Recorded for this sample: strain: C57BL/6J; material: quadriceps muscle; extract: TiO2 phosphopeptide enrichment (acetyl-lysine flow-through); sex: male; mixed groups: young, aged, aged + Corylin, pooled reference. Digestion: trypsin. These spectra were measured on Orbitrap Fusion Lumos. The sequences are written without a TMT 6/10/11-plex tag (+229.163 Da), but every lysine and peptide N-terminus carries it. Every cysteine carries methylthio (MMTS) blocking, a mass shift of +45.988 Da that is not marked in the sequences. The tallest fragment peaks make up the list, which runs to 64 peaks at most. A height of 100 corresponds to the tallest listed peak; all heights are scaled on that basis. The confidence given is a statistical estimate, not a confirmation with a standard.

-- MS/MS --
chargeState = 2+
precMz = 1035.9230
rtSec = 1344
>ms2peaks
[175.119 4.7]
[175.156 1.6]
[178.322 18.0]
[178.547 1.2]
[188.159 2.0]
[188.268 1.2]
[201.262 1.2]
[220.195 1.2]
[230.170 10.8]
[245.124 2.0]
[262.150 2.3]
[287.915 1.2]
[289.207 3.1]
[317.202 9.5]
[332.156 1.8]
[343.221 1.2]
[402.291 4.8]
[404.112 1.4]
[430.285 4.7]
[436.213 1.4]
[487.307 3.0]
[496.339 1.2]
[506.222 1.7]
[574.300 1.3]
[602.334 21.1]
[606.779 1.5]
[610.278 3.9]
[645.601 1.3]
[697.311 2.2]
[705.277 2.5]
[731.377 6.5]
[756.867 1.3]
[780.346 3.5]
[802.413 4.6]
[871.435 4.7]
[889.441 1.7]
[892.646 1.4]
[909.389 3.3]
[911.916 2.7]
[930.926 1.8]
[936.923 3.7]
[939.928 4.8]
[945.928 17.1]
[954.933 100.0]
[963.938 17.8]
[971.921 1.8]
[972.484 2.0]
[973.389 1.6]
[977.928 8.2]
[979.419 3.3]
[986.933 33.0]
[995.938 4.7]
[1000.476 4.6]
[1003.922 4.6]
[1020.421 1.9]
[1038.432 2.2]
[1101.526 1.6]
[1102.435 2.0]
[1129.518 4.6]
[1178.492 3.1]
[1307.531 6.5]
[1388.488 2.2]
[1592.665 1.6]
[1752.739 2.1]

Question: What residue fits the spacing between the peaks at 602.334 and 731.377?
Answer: Gap: 129.043 | Match: glutamate (E) | Residue mass: 129.043

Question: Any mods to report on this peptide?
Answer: Yes, this peptide carries phosphorylation on S7 and oxidation on M10.

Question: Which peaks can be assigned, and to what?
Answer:
y1 +R	175.119
y2 +S	262.150
y4 +SS	436.213
y6 +SS	610.278
y7 +S	697.311
y9 +EM(ox)	973.389
y10 +E	1102.435
b1 +S	317.202
b2 +I	430.285
b3 +G	487.307
b4 +D	602.334
b5 +E	731.377
b6 +A	802.413
y2-NH3	245.124
y3-NH3	332.156
y5-NH3	506.222
y8-CH4SO	780.346
y9-CH4SO	909.389
y10-CH4SO	1038.432
b7-H3PO4	871.435
b8-H3PO4	1000.476
b9-H3PO4	1129.518
a1	289.207
a2	402.291
prec-H3PO4 2+	986.933
prec-CH4SO 2+	1003.922
cleaved tag	230.170

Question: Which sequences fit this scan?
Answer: {"SIGDEAS(ph)EEM(ox)SSSSSSR": "confident, 99%"}

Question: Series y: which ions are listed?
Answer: y1, y2, y4, y6, y7, y9 and y10.